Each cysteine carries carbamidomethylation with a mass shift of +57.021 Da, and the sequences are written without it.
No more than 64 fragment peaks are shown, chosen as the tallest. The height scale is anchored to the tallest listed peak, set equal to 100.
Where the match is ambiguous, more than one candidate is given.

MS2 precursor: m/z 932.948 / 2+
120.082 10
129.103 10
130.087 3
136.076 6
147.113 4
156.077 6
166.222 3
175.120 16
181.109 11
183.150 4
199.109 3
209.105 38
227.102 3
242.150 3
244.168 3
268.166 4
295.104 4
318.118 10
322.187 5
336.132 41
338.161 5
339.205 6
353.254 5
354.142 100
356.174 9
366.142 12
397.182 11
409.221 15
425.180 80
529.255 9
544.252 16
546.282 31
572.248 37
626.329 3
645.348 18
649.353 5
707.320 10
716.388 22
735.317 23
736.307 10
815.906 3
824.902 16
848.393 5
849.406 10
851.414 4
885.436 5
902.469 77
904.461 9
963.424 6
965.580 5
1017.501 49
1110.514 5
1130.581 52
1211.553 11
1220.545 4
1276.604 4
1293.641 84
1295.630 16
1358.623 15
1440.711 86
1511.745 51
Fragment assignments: y1 (175.120), y2 (322.187), y3 (409.221), y4 (546.282), y5 (645.348), y6 (716.388), y7 (902.469), y8 (1017.501), y9 (1130.581), y10 (1293.641), y11 (1440.711), y12 (1511.745), y13 2+ (824.902), b3 (354.142), b4 (425.180), b5 (572.248), b6 (735.317), b7 (848.393), b8 (963.424), b10 (1220.545), y4-NH3 (529.255), y7-NH3 (885.436), y10-NH3 (1276.604), y13-H2O 2+ (815.906), b3-H2O (336.132), a4 (397.182), a5 (544.252), a6 (707.320), internal HA-CO (181.109), internal HA (209.105), internal HAF (356.174), imm(F) (120.082), imm(Y) (136.076)
ID: SEHAFYLDWAVHSFR (99%)
PTMs: none
Molecular formula: C88H117N23O23
Calculated mass: 1863.8693 Da
Intensity explained: 84%
Backbone bonds with an ion: 13 of 14
Measured neutral mass: 1863.881 Da
Order not fixed by the main ion series: S1-E2

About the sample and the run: Sample source (organism): Arabidopsis thaliana. The sample: strain: Col-0; genotype: wild type; material: seedlings (cotyledons); treatment: lincomycin; time: 6 days after sowing; extract: soluble protein fraction. Digested with trypsin. Mass spectrometer used: Q Exactive.